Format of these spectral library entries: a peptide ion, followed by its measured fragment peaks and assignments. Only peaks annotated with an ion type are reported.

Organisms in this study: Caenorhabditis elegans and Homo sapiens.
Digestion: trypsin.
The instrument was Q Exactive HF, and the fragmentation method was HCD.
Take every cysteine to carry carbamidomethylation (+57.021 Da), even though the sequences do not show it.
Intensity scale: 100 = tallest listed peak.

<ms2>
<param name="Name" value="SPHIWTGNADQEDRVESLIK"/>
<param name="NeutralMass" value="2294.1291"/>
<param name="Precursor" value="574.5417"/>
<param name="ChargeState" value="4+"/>
<masses>159.092 260.197 304.140 322.150 435.237 544.801 600.319 608.827 621.312 666.345 701.866 779.387 787.401</masses>
<heights>93.9 75.0 38.6 65.0 51.3 30.1 36.9 67.5 28.4 100.0 56.0 30.9 41.5</heights>
<label>"W immonium" "y2" "b3-H2O" "b3" "b4" "y9++" "y10-NH3++" "y10++" "b5" "y11++" "y12++" "b7" "y14++"</label>
</ms2>
Est. probability: 99%

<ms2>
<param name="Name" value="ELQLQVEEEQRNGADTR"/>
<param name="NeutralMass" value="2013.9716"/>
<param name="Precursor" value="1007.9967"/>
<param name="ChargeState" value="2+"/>
<masses>175.119 215.140 225.124 242.151 259.141 276.167 353.183 371.193 466.267 484.282 519.257 523.754 588.274 633.294 943.470 998.992 999.486 1158.517 1175.541 1287.562 1382.687 1386.617 1514.680 1627.764 1721.798 1739.821</masses>
<heights>7.3 3.1 3.0 3.6 3.5 100.0 8.2 8.5 2.0 2.6 2.5 1.6 2.4 2.9 4.4 17.3 24.6 1.7 1.6 4.4 1.9 4.3 2.1 1.9 4.1 38.6</heights>
<label>"y1" "a2" "b2-H2O" "internal-LQ" "y2-NH3" "y2" "b3-H2O" "b3" "b4-H2O" "b4" "y5" "y9++" "y10++" "y6" "y16++" "precursor-H2O++" "precursor-NH3++" "y10-NH3" "y10" "y11-NH3" "b11" "y12-NH3" "y13-NH3" "y14-NH3" "b15-H2O" "b15"</label>
</ms2>
Est. probability: 99%